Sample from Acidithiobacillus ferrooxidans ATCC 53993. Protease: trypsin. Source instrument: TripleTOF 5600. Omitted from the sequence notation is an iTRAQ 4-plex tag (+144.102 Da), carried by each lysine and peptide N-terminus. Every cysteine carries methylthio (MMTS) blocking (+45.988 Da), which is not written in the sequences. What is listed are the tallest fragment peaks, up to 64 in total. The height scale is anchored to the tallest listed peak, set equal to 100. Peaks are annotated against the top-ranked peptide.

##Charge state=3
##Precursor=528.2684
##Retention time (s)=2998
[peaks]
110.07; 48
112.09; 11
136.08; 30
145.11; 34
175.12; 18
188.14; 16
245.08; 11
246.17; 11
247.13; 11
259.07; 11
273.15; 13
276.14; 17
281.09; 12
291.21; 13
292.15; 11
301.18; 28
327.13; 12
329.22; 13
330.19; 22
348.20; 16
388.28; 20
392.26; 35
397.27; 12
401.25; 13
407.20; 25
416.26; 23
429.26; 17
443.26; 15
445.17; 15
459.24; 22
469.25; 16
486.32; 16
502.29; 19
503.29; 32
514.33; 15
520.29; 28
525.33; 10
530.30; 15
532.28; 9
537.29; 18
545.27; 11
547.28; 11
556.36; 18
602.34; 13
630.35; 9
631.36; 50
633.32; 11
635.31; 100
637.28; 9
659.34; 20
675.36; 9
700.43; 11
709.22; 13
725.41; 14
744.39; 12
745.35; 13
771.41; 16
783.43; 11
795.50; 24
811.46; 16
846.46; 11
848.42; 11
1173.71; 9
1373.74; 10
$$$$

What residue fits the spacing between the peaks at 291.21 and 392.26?
Gap of 101.05 observed, consistent with residue mass 101.05 for threonine (T).

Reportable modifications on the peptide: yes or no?
Modifications to report: none.

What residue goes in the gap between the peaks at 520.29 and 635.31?
Subtraction gives 115.02, which matches the residue mass of aspartate (D) (115.03).

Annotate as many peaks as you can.
immonium H 110.07
immonium Y 136.08
y1 291.21
y2 392.26
b2 407.20
y3-NH3 503.29
b3 520.29
y7 2+ 532.28
y4-NH3 631.36
b4 635.31
y5 811.46

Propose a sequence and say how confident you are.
{"MMLDHYQQTK": 0.99}

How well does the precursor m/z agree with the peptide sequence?
Against the calculated m/z of 528.2702, the error is -3.4 ppm.

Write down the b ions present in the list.
b2, b3 and b4.

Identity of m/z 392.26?
m/z 392.26 corresponds to y2, i.e. the last 2 residues (TK), charge 1+.

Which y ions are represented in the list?
y1, y2, y5 and y7.